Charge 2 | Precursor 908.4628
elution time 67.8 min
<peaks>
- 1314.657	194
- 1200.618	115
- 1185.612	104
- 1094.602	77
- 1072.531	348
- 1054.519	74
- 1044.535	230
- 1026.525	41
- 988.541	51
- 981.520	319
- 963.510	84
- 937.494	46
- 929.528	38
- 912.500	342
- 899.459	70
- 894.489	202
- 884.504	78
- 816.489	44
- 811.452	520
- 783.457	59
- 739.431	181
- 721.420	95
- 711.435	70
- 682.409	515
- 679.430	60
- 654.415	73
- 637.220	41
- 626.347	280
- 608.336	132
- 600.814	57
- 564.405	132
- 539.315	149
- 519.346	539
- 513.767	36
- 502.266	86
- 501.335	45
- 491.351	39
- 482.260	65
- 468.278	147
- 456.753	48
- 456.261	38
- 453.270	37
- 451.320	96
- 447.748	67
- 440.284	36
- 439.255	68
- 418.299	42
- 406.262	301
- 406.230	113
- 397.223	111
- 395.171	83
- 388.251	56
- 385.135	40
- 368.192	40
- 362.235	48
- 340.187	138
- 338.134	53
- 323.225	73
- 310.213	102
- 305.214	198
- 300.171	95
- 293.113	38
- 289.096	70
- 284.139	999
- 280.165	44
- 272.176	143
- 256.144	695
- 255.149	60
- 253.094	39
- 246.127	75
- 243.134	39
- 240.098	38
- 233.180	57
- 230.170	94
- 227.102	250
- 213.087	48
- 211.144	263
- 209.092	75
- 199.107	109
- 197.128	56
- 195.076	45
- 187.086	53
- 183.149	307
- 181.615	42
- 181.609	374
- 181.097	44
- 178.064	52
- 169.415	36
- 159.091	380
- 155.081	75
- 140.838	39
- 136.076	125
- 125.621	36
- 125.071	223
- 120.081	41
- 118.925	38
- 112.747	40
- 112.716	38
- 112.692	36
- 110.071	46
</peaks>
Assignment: [TMTpro]-TLYETC[Carbamidomethyl]IEPWLS - secure, 99%
Calculated mass: 1814.9085 Da
Precursor error: +1.4 ppm
Explained intensity: 37%
Bonds covered: 8 of 11
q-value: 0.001
Residues whose order the peaks leave open: P9-S12
Ions assigned: 136.076 = imm Y; 159.091 = imm W; 305.214 = intact tag; 340.187 = internal IEP; 397.223 = internal PWL; 406.262 = b1; 491.351 = a2; 501.335 = b2-H2O; 502.266 = y4; 519.346 = b2; 654.415 = a3; 682.409 = b3; 783.457 = a4; 811.452 = b4; 884.504 = a5; 894.489 = b5-H2O; 899.459 = prec-H2O++; 912.500 = b5; 1044.535 = a6; 1054.519 = b6-H2O; 1072.531 = b6; 1185.612 = b7; 1314.657 = b8

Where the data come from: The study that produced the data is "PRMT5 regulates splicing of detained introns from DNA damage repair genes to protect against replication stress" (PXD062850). Species: Homo sapiens. Experimental condition: material: Merkel cell carcinoma cells. Protease for the digest: trypsin. The instrument was Orbitrap Eclipse, and the fragmentation method was HCD.